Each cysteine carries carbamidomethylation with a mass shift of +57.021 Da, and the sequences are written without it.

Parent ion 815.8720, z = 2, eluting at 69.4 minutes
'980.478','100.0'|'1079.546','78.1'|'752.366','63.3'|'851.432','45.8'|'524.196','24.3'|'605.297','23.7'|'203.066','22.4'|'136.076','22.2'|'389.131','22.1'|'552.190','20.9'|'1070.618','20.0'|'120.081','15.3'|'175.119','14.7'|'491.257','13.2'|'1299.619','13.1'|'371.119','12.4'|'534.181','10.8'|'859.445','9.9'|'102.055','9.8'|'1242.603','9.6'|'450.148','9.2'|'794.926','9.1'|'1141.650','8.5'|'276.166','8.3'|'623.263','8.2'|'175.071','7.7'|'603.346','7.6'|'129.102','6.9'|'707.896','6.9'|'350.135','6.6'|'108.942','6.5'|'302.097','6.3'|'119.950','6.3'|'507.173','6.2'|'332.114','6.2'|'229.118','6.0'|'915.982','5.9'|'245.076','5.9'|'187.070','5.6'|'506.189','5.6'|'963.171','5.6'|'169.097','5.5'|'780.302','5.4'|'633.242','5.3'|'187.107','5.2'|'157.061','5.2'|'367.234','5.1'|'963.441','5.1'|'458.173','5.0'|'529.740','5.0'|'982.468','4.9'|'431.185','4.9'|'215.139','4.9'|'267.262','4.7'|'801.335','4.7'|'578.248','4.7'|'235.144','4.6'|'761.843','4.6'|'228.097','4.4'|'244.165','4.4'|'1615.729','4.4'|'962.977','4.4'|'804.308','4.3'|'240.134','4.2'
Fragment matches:
- y1, 175.119
- y2, 276.166
- y4, 491.257
- y5, 605.297
- y6, 752.366
- y7, 851.432
- y8, 980.478
- y9, 1079.546
- y10, 1242.603
- y11, 1299.619
- b2, 203.066
- b3, 332.114
- b4, 389.131
- b5, 552.190
- b7, 780.302
- y8-NH3, 963.441
- b4-H2O, 371.119
- b5-H2O, 534.181
- b6-H2O, 633.242
- a2, 175.071
- a5, 524.196
- internal EG, 187.070
- internal VE, 229.118
- internal DE, 245.076
- internal DEG, 302.097
- internal EGY, 350.135
- internal NSQT, 431.185
- imm E, 102.055
- imm F, 120.081
- imm Y, 136.076
Candidate peptides:
1) SDEGYVEVFNSQTR (99%)
Modified residues: none
Calculated mass: 1629.7271 Da
Explained intensity: 74%
Cleavages seen: 11 of 13
Observed mass: 1629.729 Da

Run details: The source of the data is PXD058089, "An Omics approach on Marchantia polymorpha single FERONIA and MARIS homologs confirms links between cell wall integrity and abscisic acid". This one is from Marchantia polymorpha. Conditions of this sample: run type: fraction series; material: thallus with rhizoids; pooled conditions: Tak-1, Tak-2, Mpfer-1, Mpmri-1; extract: strong cation exchange fractionation; fraction: SCX fraction 6. Digestion protease: trypsin. How were the spectra acquired? On Q Exactive Plus, using HCD.